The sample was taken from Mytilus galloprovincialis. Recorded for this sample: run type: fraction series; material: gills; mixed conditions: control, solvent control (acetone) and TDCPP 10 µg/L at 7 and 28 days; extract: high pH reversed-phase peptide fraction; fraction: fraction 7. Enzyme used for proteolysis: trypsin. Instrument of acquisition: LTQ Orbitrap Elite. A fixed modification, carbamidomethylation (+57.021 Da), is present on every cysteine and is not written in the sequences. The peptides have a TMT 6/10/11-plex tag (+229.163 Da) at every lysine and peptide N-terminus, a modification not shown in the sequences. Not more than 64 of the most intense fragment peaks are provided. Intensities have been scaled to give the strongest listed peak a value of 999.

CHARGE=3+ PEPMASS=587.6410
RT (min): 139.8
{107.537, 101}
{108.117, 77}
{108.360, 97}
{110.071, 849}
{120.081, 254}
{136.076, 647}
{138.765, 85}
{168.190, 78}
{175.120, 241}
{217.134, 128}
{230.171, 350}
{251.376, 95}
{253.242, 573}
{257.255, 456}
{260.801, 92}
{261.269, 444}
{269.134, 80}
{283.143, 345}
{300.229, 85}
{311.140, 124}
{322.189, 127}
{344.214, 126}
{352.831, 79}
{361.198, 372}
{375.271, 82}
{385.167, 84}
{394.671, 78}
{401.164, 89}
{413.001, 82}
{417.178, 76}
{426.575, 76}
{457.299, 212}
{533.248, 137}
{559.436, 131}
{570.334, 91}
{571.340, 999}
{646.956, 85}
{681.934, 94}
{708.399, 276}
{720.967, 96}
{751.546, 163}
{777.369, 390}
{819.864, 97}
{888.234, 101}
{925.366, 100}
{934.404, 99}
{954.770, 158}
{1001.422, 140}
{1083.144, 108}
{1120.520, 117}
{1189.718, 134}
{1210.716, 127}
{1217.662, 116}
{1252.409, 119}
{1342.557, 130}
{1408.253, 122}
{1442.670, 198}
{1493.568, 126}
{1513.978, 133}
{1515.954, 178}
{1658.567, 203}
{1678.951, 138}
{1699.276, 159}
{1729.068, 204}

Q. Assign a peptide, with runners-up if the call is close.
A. NINHYIPFGDWR
Certainty: near certain

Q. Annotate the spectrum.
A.
175.120	y1
361.198	y2
533.248	y4
777.369	y6
344.214	b1
457.299	b2
571.340	b3
708.399	b4
417.178	int PFGD
110.071	imm(H)
120.081	imm(F)
136.076	imm(Y)
230.171	tag ion

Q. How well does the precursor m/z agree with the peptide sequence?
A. We calculate m/z 587.6405, so the error is +0.8 ppm.